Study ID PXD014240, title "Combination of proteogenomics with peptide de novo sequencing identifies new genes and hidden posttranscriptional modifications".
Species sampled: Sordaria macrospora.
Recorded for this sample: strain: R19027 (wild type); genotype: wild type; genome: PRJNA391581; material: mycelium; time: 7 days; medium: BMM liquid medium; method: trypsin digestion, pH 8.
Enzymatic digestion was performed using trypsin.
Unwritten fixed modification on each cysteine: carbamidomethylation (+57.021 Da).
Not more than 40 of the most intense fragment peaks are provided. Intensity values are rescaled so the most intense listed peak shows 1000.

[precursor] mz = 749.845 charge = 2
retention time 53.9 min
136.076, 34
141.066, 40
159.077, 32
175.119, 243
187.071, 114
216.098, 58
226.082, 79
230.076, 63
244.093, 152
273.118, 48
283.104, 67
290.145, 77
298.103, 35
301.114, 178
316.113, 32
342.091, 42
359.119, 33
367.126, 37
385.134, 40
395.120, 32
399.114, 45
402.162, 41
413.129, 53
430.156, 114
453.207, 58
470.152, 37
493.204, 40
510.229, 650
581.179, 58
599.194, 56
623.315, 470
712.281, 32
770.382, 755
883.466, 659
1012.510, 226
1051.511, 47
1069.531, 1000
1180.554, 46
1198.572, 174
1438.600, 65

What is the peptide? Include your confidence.
ADNEGELFIGYDR (confidence 0.99)

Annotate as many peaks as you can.
175.119 y(1); 290.145 y(2); 453.207 y(3); 510.229 y(4); 623.315 y(5); 770.382 y(6); 883.466 y(7); 1012.510 y(8); 1069.531 y(9); 1198.572 y(10); 187.071 b(2); 301.114 b(3); 430.156 b(4); 493.204 y(4)-NH3; 1051.511 y(9)-H2O; 1180.554 y(10)-H2O; 283.104 b(3)-H2O; 413.129 b(4)-NH3; 470.152 b(5)-NH3; 599.194 b(6)-NH3; 712.281 b(7)-NH3; 159.077 a(2); 273.118 a(3); 402.162 a(4); 216.098 int NE-CO; 226.082 int NE-H2O; 230.076 int DN; 244.093 int NE; 298.103 int EGE-H2O; 316.113 int EGE; 359.119 int DNE; 136.076 imm(Y)

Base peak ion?
m/z 1069.531 = y(9); the last 9 residues (GELFIGYDR), charge 1+.